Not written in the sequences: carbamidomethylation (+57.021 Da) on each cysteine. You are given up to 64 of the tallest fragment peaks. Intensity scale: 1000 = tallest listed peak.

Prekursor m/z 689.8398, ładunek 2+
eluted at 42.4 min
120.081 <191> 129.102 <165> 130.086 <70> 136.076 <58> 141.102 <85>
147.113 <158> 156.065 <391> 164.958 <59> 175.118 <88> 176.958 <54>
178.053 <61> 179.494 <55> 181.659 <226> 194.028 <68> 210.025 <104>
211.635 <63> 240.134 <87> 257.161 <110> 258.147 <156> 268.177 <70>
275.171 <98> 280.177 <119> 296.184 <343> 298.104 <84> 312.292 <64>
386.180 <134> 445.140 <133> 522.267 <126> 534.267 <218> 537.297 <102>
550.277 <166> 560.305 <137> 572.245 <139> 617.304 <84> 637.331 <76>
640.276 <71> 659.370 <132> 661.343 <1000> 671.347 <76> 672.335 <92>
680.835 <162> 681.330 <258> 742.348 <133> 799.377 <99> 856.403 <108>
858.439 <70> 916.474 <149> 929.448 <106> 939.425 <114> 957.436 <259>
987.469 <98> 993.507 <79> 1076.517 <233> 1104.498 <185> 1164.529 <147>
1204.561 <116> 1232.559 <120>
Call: RNDGEGLGGTFQK - 0.99
Elemental formula: C57H91N19O21
Mass error: +1.0 ppm
Share of listed intensity explained: 40%
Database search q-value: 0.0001
Protein: Deazaflavin-dependent nitroreductase (ddn, P9WP15)
Residues: 31-43
Assignments:
957.436	b10
681.330	parent-NH3^2
1076.517	a11
120.081	immonium F
1104.498	b11
129.102	y1-H2O
680.835	parent-H2O^2
147.113	y1
258.147	y2-NH3
572.245	b5
386.180	b3
742.348	b7
1232.559	b12
1204.561	y12-H2O
939.425	b10-H2O
257.161	y2-H2O
856.403	b9
929.448	a10
799.377	b8
275.171	y2
993.507	y10
637.331	y6
130.086	y1-NH3

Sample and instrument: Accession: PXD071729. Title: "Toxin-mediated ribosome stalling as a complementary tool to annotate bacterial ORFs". Taxon: Mycobacterium tuberculosis H37Rv. Digestion protease: trypsin. Mass spectrometer used: Orbitrap Eclipse.